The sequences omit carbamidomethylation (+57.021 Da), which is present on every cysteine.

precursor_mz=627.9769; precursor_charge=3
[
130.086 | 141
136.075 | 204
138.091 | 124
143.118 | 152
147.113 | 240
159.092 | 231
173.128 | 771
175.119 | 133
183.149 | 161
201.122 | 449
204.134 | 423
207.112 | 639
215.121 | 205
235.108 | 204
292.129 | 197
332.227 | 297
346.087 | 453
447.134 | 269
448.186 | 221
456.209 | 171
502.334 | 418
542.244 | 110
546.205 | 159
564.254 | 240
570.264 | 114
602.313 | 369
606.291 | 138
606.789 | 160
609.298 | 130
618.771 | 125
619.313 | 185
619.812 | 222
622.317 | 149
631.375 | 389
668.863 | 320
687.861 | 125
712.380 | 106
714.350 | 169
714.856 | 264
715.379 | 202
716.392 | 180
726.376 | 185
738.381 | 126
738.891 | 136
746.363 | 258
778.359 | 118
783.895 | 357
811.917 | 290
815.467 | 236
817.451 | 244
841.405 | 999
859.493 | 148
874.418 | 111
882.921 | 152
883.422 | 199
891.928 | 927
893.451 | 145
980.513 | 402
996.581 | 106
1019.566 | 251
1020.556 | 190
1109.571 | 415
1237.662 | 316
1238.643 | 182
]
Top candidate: VTDDDVKEYWEGLKGK [99%]
Modifications: none | Molecular formula: C84H128N20O29 | Theoretical neutral mass: 1880.9156 Da | Precursor error: -3.6 ppm | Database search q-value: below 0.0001 | Protein match: Foldase protein PrsA (prsA, A0ABM5LUI5) | Location: 121-136 | Taxon: Bacillus atrophaeus | Order taken from the database: G12-L13
Peak annotations:
[
130.086 | 141 [y1-NH3]
136.075 | 204 [imm. Y]
138.091 | 124 [unknown]
143.118 | 152 [unknown]
147.113 | 240 [y1]
159.092 | 231 [imm. W]
173.128 | 771 [a2]
175.119 | 133 [unknown]
183.149 | 161 [unknown]
201.122 | 449 [b2]
204.134 | 423 [y2]
207.112 | 639 [unknown]
215.121 | 205 [unknown]
235.108 | 204 [unknown]
292.129 | 197 [unknown]
332.227 | 297 [y3]
346.087 | 453 [int. DDD]
447.134 | 269 [int. TDDD]
448.186 | 221 [unknown]
456.209 | 171 [unknown]
502.334 | 418 [y5]
542.244 | 110 [unknown]
546.205 | 159 [b5]
564.254 | 240 [unknown]
570.264 | 114 [unknown]
602.313 | 369 [unknown]
606.291 | 138 [unknown]
606.789 | 160 [unknown]
609.298 | 130 [unknown]
618.771 | 125 [unknown]
619.313 | 185 [unknown]
619.812 | 222 [unknown]
622.317 | 149 [unknown]
631.375 | 389 [y6]
668.863 | 320 [y11++]
687.861 | 125 [unknown]
712.380 | 106 [unknown]
714.350 | 169 [unknown]
714.856 | 264 [unknown]
715.379 | 202 [unknown]
716.392 | 180 [unknown]
726.376 | 185 [y12++]
738.381 | 126 [unknown]
738.891 | 136 [unknown]
746.363 | 258 [unknown]
778.359 | 118 [unknown]
783.895 | 357 [y13++]
811.917 | 290 [unknown]
815.467 | 236 [unknown]
817.451 | 244 [y7]
841.405 | 999 [y14++]
859.493 | 148 [unknown]
874.418 | 111 [unknown]
882.921 | 152 [y15-H2O++]
883.422 | 199 [y15-NH3++]
891.928 | 927 [y15++]
893.451 | 145 [unknown]
980.513 | 402 [y8]
996.581 | 106 [unknown]
1019.566 | 251 [unknown]
1020.556 | 190 [unknown]
1109.571 | 415 [y9]
1237.662 | 316 [y10]
1238.643 | 182 [unknown]
]

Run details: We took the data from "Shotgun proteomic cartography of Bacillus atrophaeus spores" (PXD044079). The biological material was derived from Bacillus atrophaeus ATCC 9372. The sample: strain: ATCC 9372; material: spores; extract: SDS-PAGE single band, trypsin digest. Proteolysis: trypsin. The experiment used Q Exactive HF as its mass spectrometer.